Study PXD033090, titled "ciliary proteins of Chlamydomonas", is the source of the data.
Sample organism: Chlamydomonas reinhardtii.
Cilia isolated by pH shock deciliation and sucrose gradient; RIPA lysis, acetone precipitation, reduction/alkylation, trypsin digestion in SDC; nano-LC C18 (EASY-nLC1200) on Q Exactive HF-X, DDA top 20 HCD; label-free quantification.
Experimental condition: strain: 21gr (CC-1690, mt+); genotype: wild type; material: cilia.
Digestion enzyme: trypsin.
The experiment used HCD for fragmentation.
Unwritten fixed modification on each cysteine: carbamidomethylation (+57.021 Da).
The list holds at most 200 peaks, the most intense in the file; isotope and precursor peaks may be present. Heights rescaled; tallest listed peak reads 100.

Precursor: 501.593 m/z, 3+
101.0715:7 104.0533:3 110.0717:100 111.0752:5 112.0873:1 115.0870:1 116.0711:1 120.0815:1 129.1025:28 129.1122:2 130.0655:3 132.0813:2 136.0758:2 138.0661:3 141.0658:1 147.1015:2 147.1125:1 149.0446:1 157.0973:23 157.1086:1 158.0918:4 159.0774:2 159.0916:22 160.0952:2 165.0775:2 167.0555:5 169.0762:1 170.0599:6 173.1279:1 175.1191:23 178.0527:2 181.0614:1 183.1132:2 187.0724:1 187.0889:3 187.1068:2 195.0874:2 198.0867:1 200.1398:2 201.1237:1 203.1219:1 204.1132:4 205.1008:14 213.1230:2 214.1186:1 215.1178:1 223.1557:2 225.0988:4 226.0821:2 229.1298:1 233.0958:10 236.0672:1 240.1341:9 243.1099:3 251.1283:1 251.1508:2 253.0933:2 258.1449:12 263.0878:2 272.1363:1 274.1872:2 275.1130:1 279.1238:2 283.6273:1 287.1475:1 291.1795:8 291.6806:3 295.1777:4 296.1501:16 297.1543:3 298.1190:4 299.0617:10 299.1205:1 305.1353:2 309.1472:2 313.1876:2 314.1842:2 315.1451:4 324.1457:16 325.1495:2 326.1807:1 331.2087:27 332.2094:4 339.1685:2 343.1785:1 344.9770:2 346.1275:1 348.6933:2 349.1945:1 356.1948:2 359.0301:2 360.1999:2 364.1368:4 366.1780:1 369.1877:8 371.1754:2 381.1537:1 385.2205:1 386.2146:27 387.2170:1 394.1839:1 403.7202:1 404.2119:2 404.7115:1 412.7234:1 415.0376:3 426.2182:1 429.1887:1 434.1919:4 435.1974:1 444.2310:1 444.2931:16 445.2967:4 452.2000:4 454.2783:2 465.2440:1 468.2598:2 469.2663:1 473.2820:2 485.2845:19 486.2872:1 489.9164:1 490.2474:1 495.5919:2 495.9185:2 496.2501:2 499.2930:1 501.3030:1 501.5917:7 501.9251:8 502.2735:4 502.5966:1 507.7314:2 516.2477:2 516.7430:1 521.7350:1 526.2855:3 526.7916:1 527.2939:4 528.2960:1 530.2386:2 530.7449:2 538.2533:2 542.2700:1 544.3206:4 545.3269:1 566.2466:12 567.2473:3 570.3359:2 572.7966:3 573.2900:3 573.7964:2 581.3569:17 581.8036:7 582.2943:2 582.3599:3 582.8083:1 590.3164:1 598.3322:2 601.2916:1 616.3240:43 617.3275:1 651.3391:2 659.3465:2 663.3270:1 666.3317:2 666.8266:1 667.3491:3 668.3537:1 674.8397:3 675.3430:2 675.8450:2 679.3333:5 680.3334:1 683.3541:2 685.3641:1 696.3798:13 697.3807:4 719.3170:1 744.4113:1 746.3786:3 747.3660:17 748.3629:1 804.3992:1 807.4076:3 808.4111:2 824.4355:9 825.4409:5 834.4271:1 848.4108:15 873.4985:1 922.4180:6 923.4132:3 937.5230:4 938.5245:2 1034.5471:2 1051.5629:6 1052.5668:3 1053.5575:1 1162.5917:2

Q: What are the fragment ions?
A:
- 175.1191: y1
- 274.1872: y2
- 331.2087: y3
- 444.2931: y4
- 581.3569: y5
- 291.1795: y5^2+
- 696.3798: y6
- 348.6933: y6^2+
- 824.4355: y7
- 412.7234: y7^2+
- 937.5230: y8
- 1051.5629: y9
- 526.2855: y9^2+
- 590.3164: y10^2+
- 683.3541: y11^2+
- 324.1457: b2
- 452.2000: b3
- 566.2466: b4
- 283.6273: b4^2+
- 679.3333: b5
- 922.4180: b7
- 530.2386: b8^2+
- 157.1086: y1-H2O
- 158.0918: y1-NH3
- 314.1842: y3-NH3
- 807.4076: y7-NH3
- 403.7202: y7-H2O^2+
- 404.2119: y7-NH3^2+
- 1034.5471: y9-NH3
- 1162.5917: y10-NH3
- 581.8036: y10-NH3^2+
- 674.8397: y11-NH3^2+
- 434.1919: b3-H2O
- 275.1130: b4-NH3^2+
- 296.1501: a2
- 538.2533: a4
- 651.3391: a5
- 495.5919: p-H2O^3+
- 495.9185: p-NH3^3+
- 501.5917: p^3+
- 129.1025: int(GV-CO)
- 157.0973: int(GV)
- 223.1557: int(HI-CO)
- 225.0988: int(DH-CO)
- 243.1099: int(QN)
- 251.1508: int(HI)
- 253.0933: int(DH)
- 315.1451: int(WQ)
- 356.1948: int(QNL)
- 366.1780: int(DHI)
- 381.1537: int(QDH)
- 429.1887: int(WQN)
- 542.2700: int(WQNL)
- 101.0715: imm Q
- 110.0717: imm H
- 112.0873: imm R-NH3
- 129.1122: imm R
- 159.0916: imm W
- 111.0752: imm H iso1
- 160.0952: imm W iso1
- 291.6806: y5^2+ iso1
- 297.1543: a2 iso1
- 325.1495: b2 iso1
- 332.2094: y3 iso1
- 349.1945: y6^2+ iso1
- 404.7115: y7-NH3^2+ iso1
- 435.1974: b3-H2O iso1
- 445.2967: y4 iso1
- 496.2501: p-NH3^3+ iso1
- 501.9251: p^3+ iso1
- 526.7916: y9^2+ iso1
- 530.7449: b8^2+ iso1
- 567.2473: b4 iso1
- 582.3599: y5 iso1
- 675.3430: y11-NH3^2+ iso1
- 675.8450: y11-NH3^2+ iso2
- 680.3334: b5 iso1
- 697.3807: y6 iso1
- 808.4111: y7-NH3 iso1
- 825.4409: y7 iso1
- 923.4132: b7 iso1
- 938.5245: y8 iso1
- 1052.5668: y9 iso1

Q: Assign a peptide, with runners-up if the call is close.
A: HWQNLQDHIGVR
Conf.: very strong

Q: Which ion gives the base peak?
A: It is imm H at m/z 110.0717: the immonium ion of histidine.

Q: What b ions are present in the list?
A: b2, b3, b4, b5, b7 and b8.